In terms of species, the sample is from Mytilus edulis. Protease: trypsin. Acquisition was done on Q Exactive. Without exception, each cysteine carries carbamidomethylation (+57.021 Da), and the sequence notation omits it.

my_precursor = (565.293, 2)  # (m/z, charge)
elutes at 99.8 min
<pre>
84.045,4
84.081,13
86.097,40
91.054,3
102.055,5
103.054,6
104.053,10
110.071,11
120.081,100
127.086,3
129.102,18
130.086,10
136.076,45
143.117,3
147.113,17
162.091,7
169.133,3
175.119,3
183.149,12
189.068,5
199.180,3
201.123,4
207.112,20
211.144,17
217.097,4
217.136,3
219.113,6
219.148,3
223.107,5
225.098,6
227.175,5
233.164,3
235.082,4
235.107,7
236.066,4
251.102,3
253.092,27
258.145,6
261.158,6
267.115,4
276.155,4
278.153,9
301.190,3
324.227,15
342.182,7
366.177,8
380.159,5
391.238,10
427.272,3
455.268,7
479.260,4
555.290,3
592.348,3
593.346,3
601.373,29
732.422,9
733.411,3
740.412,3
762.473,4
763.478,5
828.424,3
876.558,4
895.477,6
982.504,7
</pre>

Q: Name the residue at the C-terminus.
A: Lysine, i.e. K.

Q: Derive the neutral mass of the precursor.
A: Mass (neutral) 1128.571 Da, computed as (m/z − 1.00728) × 2.

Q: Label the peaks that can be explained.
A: 84.081: imm. K-NH3, 86.097: imm. L/I, 104.053: imm. M, 120.081: imm. F, 129.102: y(1)-H2O, 130.086: y(1)-NH3, 136.076: imm. Y, 147.113: y(1), 183.149: int. PI-CO, 199.180: int. II-CO, 207.112: a(2), 211.144: int. PI, 217.097: b(2)-H2O, 223.107: int. SY-CO, 227.175: int. II, 235.107: b(2), 251.102: int. SY, 278.153: y(2), 301.190: y(5)++, 324.227: int. PII, 342.182: int. MPI, 380.159: b(3)-H2O, 391.238: y(3), 455.268: int. MPII, 601.373: y(5), 895.477: y(7), 982.504: y(8)

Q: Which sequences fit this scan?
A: FSYMPIIMK
Assignment confidence: 99%

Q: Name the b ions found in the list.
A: b2.